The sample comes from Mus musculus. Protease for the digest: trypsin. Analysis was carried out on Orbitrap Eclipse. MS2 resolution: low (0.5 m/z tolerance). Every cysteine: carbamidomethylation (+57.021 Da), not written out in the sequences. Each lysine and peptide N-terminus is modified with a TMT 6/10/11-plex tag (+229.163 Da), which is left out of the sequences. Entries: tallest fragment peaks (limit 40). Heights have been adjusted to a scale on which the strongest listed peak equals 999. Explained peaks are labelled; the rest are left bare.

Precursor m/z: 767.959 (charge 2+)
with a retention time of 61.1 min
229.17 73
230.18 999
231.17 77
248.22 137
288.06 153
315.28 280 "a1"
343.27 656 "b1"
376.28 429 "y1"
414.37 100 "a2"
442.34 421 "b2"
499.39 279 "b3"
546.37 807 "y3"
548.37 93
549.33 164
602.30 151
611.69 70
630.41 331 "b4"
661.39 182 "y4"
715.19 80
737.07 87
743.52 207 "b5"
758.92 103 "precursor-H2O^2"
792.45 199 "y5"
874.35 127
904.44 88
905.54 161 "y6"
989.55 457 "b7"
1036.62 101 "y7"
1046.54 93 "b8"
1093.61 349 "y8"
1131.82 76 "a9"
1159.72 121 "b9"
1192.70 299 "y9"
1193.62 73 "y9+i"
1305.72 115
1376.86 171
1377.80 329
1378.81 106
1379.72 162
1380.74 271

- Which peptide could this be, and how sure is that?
    LVGMLMDGLK (0.99)

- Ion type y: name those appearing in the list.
  y1, y3, y4, y5, y6, y7, y8 and y9.

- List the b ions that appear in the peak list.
  b1, b2, b3, b4, b5, b7, b8 and b9.

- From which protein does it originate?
  Ectonucleotide pyrophosphatase/phosphodiesterase family member 1 (Enpp1, P06802), residues 381 to 390.

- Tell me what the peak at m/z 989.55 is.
  The identity of the m/z 989.55 peak is b7: the first 7 residues (LVGMLMD), charge 1+.